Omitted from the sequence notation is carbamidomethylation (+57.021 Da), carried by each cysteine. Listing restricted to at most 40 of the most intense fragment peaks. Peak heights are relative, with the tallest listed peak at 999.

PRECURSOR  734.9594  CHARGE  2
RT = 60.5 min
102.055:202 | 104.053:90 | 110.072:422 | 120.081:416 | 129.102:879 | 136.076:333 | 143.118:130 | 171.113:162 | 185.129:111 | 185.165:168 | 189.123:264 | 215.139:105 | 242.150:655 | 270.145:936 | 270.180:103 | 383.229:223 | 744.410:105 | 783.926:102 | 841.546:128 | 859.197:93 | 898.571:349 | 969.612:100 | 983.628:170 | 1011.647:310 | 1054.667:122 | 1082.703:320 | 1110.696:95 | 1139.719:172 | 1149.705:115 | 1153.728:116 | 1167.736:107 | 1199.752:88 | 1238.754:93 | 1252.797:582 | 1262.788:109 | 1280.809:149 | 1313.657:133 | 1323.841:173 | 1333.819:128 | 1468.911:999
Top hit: [+42.0106]-AGVLKKTTGLVGLAV (prob. 0.90)
Monoisotopic mass: 1467.9025 Da | Precursor error: +1.2 ppm | Intensity explained: 46% | Backbone bonds with an ion: 4 of 14 | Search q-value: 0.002 | Protein match: NADH dehydrogenase [ubiquinone] 1 alpha subcomplex subunit 5 (NDUFA5, Q16718) | Residues: 2-16 | Species: Homo sapiens | Neutral mass: 1467.904 Da | Residues whose order the peaks leave open: A1-V3, K5-V11, G12-L13, A14-V15
Annotation:
- y2-H2O, 171.113
- y2, 189.123
- a3, 242.150
- b3, 270.145
- int. GVL, 270.180
- b4, 383.229
- b11, 1110.696
- b12-H2O, 1149.705
- y12, 1199.752
- a13, 1252.797
- b13-H2O, 1262.788
- b13, 1280.809
- b14-H2O, 1333.819
- precursor, 1468.911

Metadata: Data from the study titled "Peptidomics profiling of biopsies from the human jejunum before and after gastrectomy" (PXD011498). The sample originates from Homo sapiens. Biopsies were homogenised in 6 M guanidine HCl, proteins were precipitated with 80% acetonitrile, and peptides were cleaned by HLB micro-elution SPE, then reduced and alkylated. Nano/normal-flow LC-MS/MS ran on a Q Exactive Plus with data-dependent acquisition; peptides were identified in Peaks. Conditions of this sample: material: jejunum biopsy tissue; extract: peptides, guanidine HCl homogenate, acetonitrile precipitation, HLB solid phase extraction, reduced and alkylated. No protease step here; the peptides were measured undigested.